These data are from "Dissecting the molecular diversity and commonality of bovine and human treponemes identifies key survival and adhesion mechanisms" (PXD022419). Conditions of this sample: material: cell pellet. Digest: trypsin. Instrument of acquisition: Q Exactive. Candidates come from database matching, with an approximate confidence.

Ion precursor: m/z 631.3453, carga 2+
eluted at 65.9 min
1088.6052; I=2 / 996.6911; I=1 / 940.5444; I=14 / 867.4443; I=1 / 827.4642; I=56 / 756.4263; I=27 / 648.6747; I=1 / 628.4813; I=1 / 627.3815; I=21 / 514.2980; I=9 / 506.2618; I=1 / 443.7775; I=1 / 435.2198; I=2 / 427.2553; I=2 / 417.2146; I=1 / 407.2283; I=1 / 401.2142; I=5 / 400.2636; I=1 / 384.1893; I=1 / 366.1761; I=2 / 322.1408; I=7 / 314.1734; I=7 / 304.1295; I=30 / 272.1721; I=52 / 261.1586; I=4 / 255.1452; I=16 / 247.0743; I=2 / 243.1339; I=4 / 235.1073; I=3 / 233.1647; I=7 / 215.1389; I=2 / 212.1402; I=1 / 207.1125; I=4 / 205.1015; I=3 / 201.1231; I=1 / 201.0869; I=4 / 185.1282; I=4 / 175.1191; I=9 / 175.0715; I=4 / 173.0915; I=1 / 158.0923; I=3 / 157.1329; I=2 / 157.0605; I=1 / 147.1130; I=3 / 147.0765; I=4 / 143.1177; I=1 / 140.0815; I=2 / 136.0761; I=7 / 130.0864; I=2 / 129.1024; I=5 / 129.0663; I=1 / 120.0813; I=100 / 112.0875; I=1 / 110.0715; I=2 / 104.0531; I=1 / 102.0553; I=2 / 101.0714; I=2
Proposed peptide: SSFLAEIIEPR
Confidence: 99%
PTMs: none | Calculated monoisotopic mass: 1260.6714 Da | Precursor mass error: +3.7 ppm | Explained intensity: 90% | Neutral mass: 1260.676 Da | Residues the ladder does not order: none
Matched peaks: {"y1 +R": 175.1191, "y2 +P": 272.1721, "y3 +E": 401.2142, "y4 +I": 514.2980, "y5 +I": 627.3815, "y6 +E": 756.4263, "y7 +A": 827.4642, "y8 +L": 940.5444, "b2 +SS": 175.0715, "b3 +F": 322.1408, "b4 +L": 435.2198, "b5 +A": 506.2618, "y1-NH3": 158.0923, "y2-NH3": 255.1452, "y3-NH3": 384.1893, "b2-H2O": 157.0605, "b3-H2O": 304.1295, "b4-H2O": 417.2146, "a2": 147.0765, "a4": 407.2283, "int LA-CO": 157.1329, "int AE-CO": 173.0915, "int LA": 185.1282, "int AE": 201.0869, "int SF-CO": 207.1125, "int EI-CO": 215.1389, "int FL-CO": 233.1647, "int SF": 235.1073, "int EI": 243.1339, "int FL": 261.1586, "int LAE": 314.1734, "int LAEI": 427.2553, "imm E": 102.0553, "imm R-NH3": 112.0875, "imm F": 120.0813}